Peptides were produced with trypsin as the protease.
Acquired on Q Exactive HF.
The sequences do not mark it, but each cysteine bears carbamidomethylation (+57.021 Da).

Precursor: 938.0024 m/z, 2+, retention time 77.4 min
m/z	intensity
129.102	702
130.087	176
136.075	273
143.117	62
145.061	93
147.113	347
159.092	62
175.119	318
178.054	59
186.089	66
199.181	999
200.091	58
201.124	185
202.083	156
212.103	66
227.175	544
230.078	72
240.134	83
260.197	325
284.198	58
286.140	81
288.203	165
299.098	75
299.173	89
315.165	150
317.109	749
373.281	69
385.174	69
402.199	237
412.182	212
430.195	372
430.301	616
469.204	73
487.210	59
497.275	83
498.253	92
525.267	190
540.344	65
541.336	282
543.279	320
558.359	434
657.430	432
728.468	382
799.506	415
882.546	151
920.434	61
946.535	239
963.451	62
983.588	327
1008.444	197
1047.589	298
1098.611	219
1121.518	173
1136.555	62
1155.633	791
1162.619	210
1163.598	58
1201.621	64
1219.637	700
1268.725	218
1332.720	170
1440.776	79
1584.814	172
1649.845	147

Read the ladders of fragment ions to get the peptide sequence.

The precursor m/z of 938.0024 at charge 2+ translates to a neutral mass of 1873.990 Da.

The y ions, taken from the C-terminus, build up from water plus a proton (19.018):
y1 147.113: +128.095 = K
y2 260.197: +113.084 = L/I
y3 373.281: +113.084 = L/I
y4 430.301: +57.020 = G
y5 558.359: +128.058 = Q
y6 657.430: +99.071 = V
y7 728.468: +71.038 = A
y8 799.506: +71.038 = A
y9 946.535: +147.029 = M(+15.99)
y10 1047.589: +101.054 = T
y11 1162.619: +115.030 = D
y12 1219.637: +57.018 = G
y13 1332.720: +113.083 = L/I
MH+ minus the last y ion: 542.28 = an unread stretch

b series, N-terminal residue first, counted from a proton (1.007):
b2 227.175: +226.168 = maybe L/I + L/I
b(n) 543.279: +316.104 = an unread stretch

Putting the steps together: [226.168 Da][316.104 Da]LGDTM[Oxidation]AAVQGLLK. This is not a full sequence. L stands for leucine or isoleucine, which have the same mass.

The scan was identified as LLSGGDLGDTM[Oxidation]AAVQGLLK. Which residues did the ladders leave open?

226.168 Da is LL, whose residues add up to 226.168.
316.104 Da is SGGD, whose residues add up to 316.102.
Its calculated mass is 1873.982 Da, and the precursor gives 1873.990.

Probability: 0.99
Fragment matches: y1 = 147.113, y2 = 260.197, y3 = 373.281, y4 = 430.301, y5 = 558.359, y6 = 657.430, y7 = 728.468, y8 = 799.506, y9 = 946.535, y10 = 1047.589, y11 = 1162.619, y12 = 1219.637, y13 = 1332.720, b2 = 227.175, b6 = 543.279, y1-H2O = 129.102, y1-NH3 = 130.087, y5-NH3 = 541.336, y9-CH4SO = 882.546, y10-CH4SO = 983.588, y11-CH4SO = 1098.611, y12-CH4SO = 1155.633, y12-H2O = 1201.621, y13-CH4SO = 1268.725, y15-CH4SO = 1440.776, y17-CH4SO = 1584.814, b6-H2O = 525.267, a2 = 199.181, int(SG) = 145.061, int(QG) = 186.089, int(LS) = 201.124, int(SGG) = 202.083, int(GGD) = 230.078, int(GLL) = 284.198, int(GDL) = 286.140, int(AVQ) = 299.173, int(LSGG) = 315.165, int(SGGD) = 317.109